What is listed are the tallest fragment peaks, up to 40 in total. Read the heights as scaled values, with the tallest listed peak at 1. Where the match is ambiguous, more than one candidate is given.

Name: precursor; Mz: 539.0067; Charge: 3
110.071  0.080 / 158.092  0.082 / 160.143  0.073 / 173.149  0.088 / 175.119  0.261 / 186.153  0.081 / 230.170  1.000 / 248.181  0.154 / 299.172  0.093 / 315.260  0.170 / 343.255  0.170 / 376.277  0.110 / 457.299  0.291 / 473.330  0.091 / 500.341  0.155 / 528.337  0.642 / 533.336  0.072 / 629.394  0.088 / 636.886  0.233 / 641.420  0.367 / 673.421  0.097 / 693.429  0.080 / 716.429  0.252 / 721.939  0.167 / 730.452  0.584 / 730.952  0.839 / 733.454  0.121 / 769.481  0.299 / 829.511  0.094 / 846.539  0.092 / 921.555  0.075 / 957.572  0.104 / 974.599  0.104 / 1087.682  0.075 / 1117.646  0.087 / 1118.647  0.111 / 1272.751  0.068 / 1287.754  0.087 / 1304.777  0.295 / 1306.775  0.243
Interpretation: [+229.1629]-INALQISNK[+229.1629]R
Estimated probability: 0.99
Modifications: a TMT 6/10/11-plex tag on the N-terminus and a TMT 6/10/11-plex tag on K9; Intensity explained: 58%; Bond coverage: 7 of 9; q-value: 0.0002; Protein: Nebulin (NEB, P20929); Species: Homo sapiens; Residues the ladder does not order: S7-K9
Ions assigned:
158.092	y1-NH3
175.119	y1
230.170	cleaved tag
299.172	internal-NAL
315.260	a1
343.255	b1
457.299	b2
500.341	a3
528.337	b3
533.336	precursor-NH3+++
629.394	y3-NH3
636.886	y9++
641.420	b4
716.429	y4-NH3
733.454	y4
769.481	b5
829.511	y5-NH3
846.539	y5
957.572	y6-NH3
974.599	y6
1087.682	y7

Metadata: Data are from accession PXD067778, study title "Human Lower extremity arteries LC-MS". The specimen is from Homo sapiens. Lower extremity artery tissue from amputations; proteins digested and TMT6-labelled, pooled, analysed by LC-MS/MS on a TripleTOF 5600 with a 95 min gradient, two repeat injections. Sample conditions: material: lower extremity artery. Digestion of the proteins employed trypsin. Acquisition details: instrument TripleTOF 5600, fragmentation HCD.